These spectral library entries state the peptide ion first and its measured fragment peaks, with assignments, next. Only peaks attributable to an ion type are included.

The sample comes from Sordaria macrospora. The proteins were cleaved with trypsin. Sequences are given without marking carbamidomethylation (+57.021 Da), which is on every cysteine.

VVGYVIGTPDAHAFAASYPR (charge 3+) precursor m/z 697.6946
(1302.626) 100 (y(12))
(171.149) 61 (a(2))
(882.448) 50 (y(8))
(1460.689) 48 (y(14))
(811.407) 40 (y(7))
(1019.504) 38 (y(9))
(320.160) 36 (int VGY)
(199.144) 33 (b(2))
(256.165) 28 (b(3))
(391.233) 26 (a(4))
(419.228) 25 (b(4))
(1090.538) 25 (y(10))
(1442.680) 22 (y(14)-H2O)
(664.343) 19 (y(6))
(221.092) 17 (int GY)
(787.389) 13 (y(15)^2)
(593.305) 12 (y(5))
(193.097) 12 (int GY-CO)
(778.887) 11 (y(15)-NH3^2)
(1403.651) 8 (y(13))
(722.345) 8 (y(14)-NH3^2)
(185.164) 6 (int VI-CO)
(213.159) 6 (int VI)
(272.169) 6 (y(2))
(235.144) 6 (int YV-CO)
(828.414) 5 (y(16)-NH3^2)
(938.452) 5 (y(18)-NH3^2)
(778.385) 5 (y(15)-H2O^2)
(213.086) 5 (int PD)
(518.296) 5 (b(5))
(522.263) 4 (y(4))
(433.244) 4 (int GYVI)
(255.145) 4 (y(2)-NH3)
(209.103) 4 (int AH)
(284.123) 4 (int PDA)
(270.181) 3 (int VIG)
(435.234) 3 (y(3))
(171.112) 3 (int IG)
(421.181) 2 (int PDAH)
(492.217) 2 (int PDAHA)
(377.183) 2 (int FAAS)
(263.139) 2 (int YV)
How sure: secure

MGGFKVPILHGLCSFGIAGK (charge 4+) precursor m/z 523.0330
(445.276) 100 (y(5))
(275.171) 93 (y(3))
(1137.620) 54 (b(11))
(204.134) 47 (y(2))
(1469.785) 40 (y(14))
(620.324) 29 (b(6))
(1250.705) 29 (b(12))
(365.165) 26 (a(4))
(1479.739) 25 (b(14)-H2O)
(1146.560) 24 (y(11))
(1958.062) 23 (y(19))
(1009.517) 23 (y(10))
(592.341) 22 (y(6))
(1222.702) 19 (a(12))
(1410.730) 18 (b(13))
(1080.590) 17 (b(10))
(943.554) 16 (b(9))
(147.111) 16 (y(1))
(679.376) 14 (y(7))
(186.124) 13 (y(2)-H2O)
(388.254) 13 (y(4))
(461.287) 12 (int PILH)
(187.107) 12 (y(2)-NH3)
(183.148) 11 (int PI-CO)
(171.113) 11 (int GL)
(246.091) 11 (b(3))
(1497.762) 10 (b(14))
(251.150) 10 (int LH)
(839.405) 9 (y(8))
(211.144) 9 (int PI)
(393.156) 9 (b(4))
(521.252) 9 (b(5))
(631.389) 8 (int PILHGL)
(189.069) 8 (b(2))
(195.088) 8 (int HG)
How sure: secure

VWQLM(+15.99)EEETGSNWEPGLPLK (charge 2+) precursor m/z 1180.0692
(624.406) 100 (y(6))
(357.249) 53 (y(3))
(414.214) 25 (b(3))
(1197.625) 19 (y(11))
(286.154) 16 (b(2))
(1298.671) 15 (y(12))
(1428.713) 10 (y(13) isotope)
(1832.836) 9 (y(16))
(1556.744) 8 (y(14))
(1140.592) 7 (y(10))
(315.144) 7 (int WQ)
(753.452) 7 (y(7))
(1427.721) 6 (y(13))
(211.144) 5 (int LP)
(1685.776) 5 (y(15))
(372.157) 5 (int LM(+15.99)E-H2O)
(183.149) 5 (int LP-CO)
(258.161) 5 (a(2))
(939.521) 4 (y(8))
(1410.672) 3 (y(13)-NH3)
(1053.568) 3 (y(9))
(470.332) 3 (y(4))
(674.323) 3 (b(5))
(527.296) 3 (b(4))
(339.238) 3 (y(3)-H2O)
(261.126) 3 (int LM(+15.99))
(277.083) 3 (int M(+15.99)E)
(1061.459) 3 (b(8))
(260.197) 3 (y(2))
(735.439) 3 (y(7)-H2O)
(389.185) 2 (int QLM(+15.99))
(1668.744) 2 (y(15)-NH3)
(1539.723) 2 (y(14)-NH3)
(932.407) 2 (b(7))
(242.150) 2 (int QL)
(803.368) 2 (b(6))
(736.431) 2 (y(7)-NH3)
(406.128) 1 (int M(+15.99)EE)
(1028.980) 1 (y(18)-NH3^2)
(478.300) 1 (int PGLPL)
(1718.694) 1 (b(14)-NH3)
(365.220) 1 (int PGLP)
(1538.759) 1 (y(14)-H2O)
(268.166) 1 (int PGL)
(214.155) 1 (int QL-CO)
(1409.692) 1 (y(13)-H2O)
(390.171) 1 (int LM(+15.99)E)
How sure: secure

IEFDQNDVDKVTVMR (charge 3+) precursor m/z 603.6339
(215.139) 100 (a(2))
(506.276) 71 (y(4))
(848.467) 68 (y(7))
(243.134) 65 (b(2))
(783.882) 55 (y(13)^2)
(733.435) 44 (y(6))
(1176.606) 38 (y(10))
(605.344) 37 (y(5))
(1062.567) 37 (y(9))
(947.535) 36 (y(8))
(710.348) 30 (y(12)^2)
(644.319) 27 (y(11)-NH3^2)
(175.119) 22 (y(1))
(652.833) 20 (y(11)^2)
(306.159) 18 (y(2))
(839.400) 14 (y(14)-H2O^2)
(405.228) 14 (y(3))
(391.162) 12 (int FDQ)
(588.802) 11 (y(10)^2)
(1159.564) 11 (y(10)-NH3)
(244.093) 10 (int DQ)
(643.831) 10 (y(11)-H2O^2)
(263.103) 8 (int FD)
(1304.653) 7 (y(11))
(1548.735) 7 (y(13)-H2O)
(473.161) 7 (int DQND)
(1419.681) 5 (y(12))
(235.107) 4 (int FD-CO)
(289.133) 4 (y(2)-NH3)
(358.136) 3 (int DQN)
(505.200) 2 (int FDQN)
(329.147) 2 (int NDV)
(158.091) 2 (y(1)-NH3)
How sure: secure

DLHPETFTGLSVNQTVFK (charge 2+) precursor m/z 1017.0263
(366.178) 100 (b(3))
(1668.865) 94 (y(15) isotope)
(1667.862) 55 (y(15))
(348.167) 26 (b(3)-H2O)
(294.181) 15 (y(2))
(1111.543) 14 (b(10))
(1193.657) 14 (y(11))
(922.496) 12 (y(8))
(736.401) 12 (y(6))
(1092.598) 11 (y(10))
(1442.779) 10 (y(13) isotope)
(894.465) 9 (y(16)-NH3^2)
(147.113) 9 (y(1))
(1441.776) 6 (y(13))
(393.253) 6 (y(3))
(835.457) 5 (y(7))
(840.388) 4 (b(7))
(1650.853) 4 (y(15)-NH3)
(1279.614) 4 (b(12)-H2O)
(1008.508) 4 (prec-NH3^2)
(998.476) 4 (b(9))
(1035.594) 4 (y(9))
(243.109) 3 (int NQ)
(251.152) 3 (int LH)
(1340.735) 3 (y(12))
(494.300) 3 (y(4))
(693.323) 3 (b(6))
(1180.575) 3 (b(11)-H2O)
(227.103) 3 (int PE)
(941.446) 3 (b(8))
(235.119) 2 (int HP)
(592.280) 2 (b(5))
How sure: secure